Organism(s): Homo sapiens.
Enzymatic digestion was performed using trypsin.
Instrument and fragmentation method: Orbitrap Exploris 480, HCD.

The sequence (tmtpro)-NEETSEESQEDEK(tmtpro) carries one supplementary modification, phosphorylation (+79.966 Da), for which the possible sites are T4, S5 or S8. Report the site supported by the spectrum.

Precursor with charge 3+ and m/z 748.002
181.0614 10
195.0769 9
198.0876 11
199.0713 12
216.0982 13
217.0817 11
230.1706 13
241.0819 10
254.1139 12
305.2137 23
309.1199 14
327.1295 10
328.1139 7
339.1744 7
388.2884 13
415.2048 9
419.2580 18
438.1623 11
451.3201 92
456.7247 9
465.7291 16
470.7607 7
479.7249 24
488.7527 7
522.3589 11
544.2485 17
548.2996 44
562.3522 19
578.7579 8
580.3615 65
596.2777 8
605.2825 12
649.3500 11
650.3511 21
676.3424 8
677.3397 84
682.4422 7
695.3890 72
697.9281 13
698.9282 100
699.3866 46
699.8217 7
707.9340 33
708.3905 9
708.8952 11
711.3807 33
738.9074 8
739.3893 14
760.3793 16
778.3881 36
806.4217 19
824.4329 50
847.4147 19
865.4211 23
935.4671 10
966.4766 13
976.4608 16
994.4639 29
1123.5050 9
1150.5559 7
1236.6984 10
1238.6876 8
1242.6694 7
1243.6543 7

b5 at 865.4211, b6 at 994.4639 and b7 at 1123.5050 will fit S8 but will not fit S5. The site that agrees with b4 at 778.3881, b5 at 865.4211 and b6 at 994.4639 is S8 and not T4. site: S8 | peptide: (tmtpro)-NEETSEES(ph)QEDEK(tmtpro).

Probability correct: 0.99
Annotated peaks: y1 (451.3201); y2 (580.3615); y3 (695.3890); y4 (824.4329); b1 (419.2580); b2 (548.2996); b3 (677.3397); b4 (778.3881); b5 (865.4211); b6 (994.4639); b7 (1123.5050); y2-H2O (562.3522); y4-H2O (806.4217); y5-NH3 (935.4671); y7-H3PO4 (1150.5559); b4-H2O (760.3793); b5-H2O (847.4147); b6-H2O (976.4608); a3 (649.3500); internal-SE-H2O (199.0713); internal-SE (217.0817); tag ion (305.2137)